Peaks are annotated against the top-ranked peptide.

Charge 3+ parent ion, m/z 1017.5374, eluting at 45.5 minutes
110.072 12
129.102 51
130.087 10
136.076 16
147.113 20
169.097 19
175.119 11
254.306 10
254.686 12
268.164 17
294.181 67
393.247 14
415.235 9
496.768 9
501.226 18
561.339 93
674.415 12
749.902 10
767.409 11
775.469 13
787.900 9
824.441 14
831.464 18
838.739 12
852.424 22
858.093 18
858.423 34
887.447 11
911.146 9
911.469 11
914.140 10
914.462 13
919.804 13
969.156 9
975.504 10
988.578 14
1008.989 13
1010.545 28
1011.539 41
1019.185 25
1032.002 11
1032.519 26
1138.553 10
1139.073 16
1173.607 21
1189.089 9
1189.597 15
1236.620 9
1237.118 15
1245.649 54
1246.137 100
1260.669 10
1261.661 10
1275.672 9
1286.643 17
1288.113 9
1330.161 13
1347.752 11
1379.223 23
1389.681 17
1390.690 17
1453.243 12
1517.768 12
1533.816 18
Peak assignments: 147.113 -> y1 +K, 294.181 -> y2 +F, 393.247 -> y3 +V, 561.339 -> y5 +PA, 674.415 -> y6 +L, 775.469 -> y7 +T, 988.578 -> y9 +NV, 1347.752 -> y13, 1533.816 -> y15 +GE, 767.409 -> y15^2, 831.464 -> y16^2 +K, 1275.672 -> y24^2, 501.226 -> b4, 824.441 -> b7 +PLI, 911.469 -> b8 +S, 1010.545 -> b9 +V, 1173.607 -> b10 +Y, 1389.681 -> b12 +SE, 1517.768 -> b13 +K, 787.900 -> b14^2 +G, 852.424 -> b15^2 +E, 1032.002 -> b19^2, 1138.553 -> b21^2 +NV, 1189.089 -> b22^2 +T, 1245.649 -> b23^2 +L, 1379.223 -> b26^2 +PAV, 129.102 -> y1-18, 130.087 -> y1-17, 496.768 -> b9-18^2, 1236.620 -> b23-18^2, 1237.118 -> b23-17^2, 1011.539 -> precursor-18^3, 169.097 -> internal PA, 268.164 -> internal PAV, 415.235 -> internal PAVF, 136.076 -> imm(Y), 1189.597 -> b22^2 13C, 1390.690 -> b12 13C
ID: (ac)-AC(cam)ARPLISVYSEKGESSGKNVTLPAVFK
P(correct): 99%
PTMs: acetylation on the N-terminus and carbamidomethylation on C2
Monoisotopic mass: 3049.5907 Da
Share of listed intensity explained: 64%
Bonds covered: 16 of 27
Precursor neutral mass: 3049.590 Da
Order taken from the database: A1-R4, P5-I7, S11-E12, S16-K19, N20-V21, P24-A25

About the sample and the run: The sample under study is from Homo sapiens. Recorded for this sample: strain: HEK293T; medium: DMEM with 10% fetal calf serum and 2 mM glutamine; method: Q Exactive, HCD, label-free. Proteins were digested with trypsin. The experiment used HCD for fragmentation.